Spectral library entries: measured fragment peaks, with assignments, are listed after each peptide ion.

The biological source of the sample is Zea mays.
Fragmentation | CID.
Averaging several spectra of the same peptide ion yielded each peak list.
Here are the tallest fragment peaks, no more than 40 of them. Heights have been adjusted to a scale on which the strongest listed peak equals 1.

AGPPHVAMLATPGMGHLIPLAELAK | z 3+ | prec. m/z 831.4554
	532.297/0.28
	552.831/0.51 (y10²⁺)
	559.290/0.60 (b6)
	560.287/0.33 (b6+i)
	573.742/0.38
	581.349/0.25 (y11²⁺)
	656.844/0.42
	666.322/0.55 (b14²⁺)
	687.802/0.33
	723.901/0.72 (y14²⁺)
	741.441/0.62 (y7)
	742.442/0.69
	763.365/0.48 (b16²⁺)
	775.431/0.26
	788.757/0.82 (y23³⁺)
	791.403/0.29
	797.072/1.00
	810.435/0.25
	819.908/0.33 (b17²⁺)
	825.440/0.26 (parent-H2O³⁺)
	826.110/0.49
	854.520/0.53 (y8)
	866.473/0.36 (y17²⁺)
	874.481/0.37
	875.453/0.28
	876.449/0.55 (b18²⁺)
	876.948/0.76 (b18²⁺+i)
	910.476/0.27
	945.488/0.37 (b10)
	946.511/0.44
	967.521/0.27 (y19²⁺)
	967.612/0.27 (y9)
	968.024/0.62 (y19²⁺+i)
	968.606/0.27 (y9+i)
	1002.553/0.27
	1003.549/0.42
	1007.512/0.63
	1081.552/0.40 (b22²⁺)
	1134.102/0.49 (y22²⁺)
	1174.108/0.25 (y23-NH3²⁺)
Match confidence: secure, 99%